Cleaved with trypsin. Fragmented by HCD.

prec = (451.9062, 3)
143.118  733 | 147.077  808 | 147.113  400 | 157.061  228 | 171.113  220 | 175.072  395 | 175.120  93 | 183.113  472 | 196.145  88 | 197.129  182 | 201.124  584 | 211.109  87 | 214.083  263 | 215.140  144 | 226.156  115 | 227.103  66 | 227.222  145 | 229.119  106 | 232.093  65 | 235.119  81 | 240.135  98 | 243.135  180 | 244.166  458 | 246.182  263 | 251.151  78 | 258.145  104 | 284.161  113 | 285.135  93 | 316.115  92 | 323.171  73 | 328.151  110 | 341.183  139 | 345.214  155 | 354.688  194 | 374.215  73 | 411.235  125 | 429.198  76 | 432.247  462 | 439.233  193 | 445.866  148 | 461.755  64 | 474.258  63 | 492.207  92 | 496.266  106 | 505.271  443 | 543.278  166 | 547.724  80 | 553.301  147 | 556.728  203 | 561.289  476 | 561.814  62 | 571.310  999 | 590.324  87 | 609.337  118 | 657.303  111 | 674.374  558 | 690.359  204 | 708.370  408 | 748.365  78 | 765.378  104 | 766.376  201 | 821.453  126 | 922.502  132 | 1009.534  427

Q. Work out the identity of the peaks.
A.
143.118 → int(GI-CO)
147.077 → a(2)
147.113 → y(1)
157.061 → b(2)-H2O
171.113 → int(GI)
175.072 → b(2)
183.113 → int(IS-H2O)
197.129 → int(TI-H2O)
201.124 → int(IS)
214.083 → b(3)-H2O
215.140 → int(TI)
226.156 → y(2)-H2O
227.103 → int(PE)
229.119 → y(4)-NH3^2+
232.093 → b(3)
235.119 → int(HP)
240.135 → int(SGI-H2O)
244.166 → y(2)
251.151 → int(IH)
258.145 → int(SGI)
328.151 → int(PET)
345.214 → y(3)
354.688 → y(6)^2+
411.235 → y(7)^2+
439.233 → int(STIH)
461.755 → y(8)^2+
474.258 → y(4)
496.266 → y(9)-H2O^2+
505.271 → y(9)^2+
553.301 → y(5)-H2O
561.814 → y(10)^2+
571.310 → y(5)
590.324 → y(11)^2+
690.359 → y(6)-H2O
708.370 → y(6)
821.453 → y(7)
922.502 → y(8)
1009.534 → y(9)

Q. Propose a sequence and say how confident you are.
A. SSGISTIHPETPK (very strong)

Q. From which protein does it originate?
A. Calcium-binding mitochondrial carrier protein Aralar1 (slc25a12, Q6PFM3), residues 664 to 676.

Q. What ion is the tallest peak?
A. At m/z 571.310 the ion is y(5), which denotes the last 5 residues (PETPK), charge 1+.

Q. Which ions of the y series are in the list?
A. y1, y2, y3, y4, y5, y6, y7, y8, y9, y10 and y11.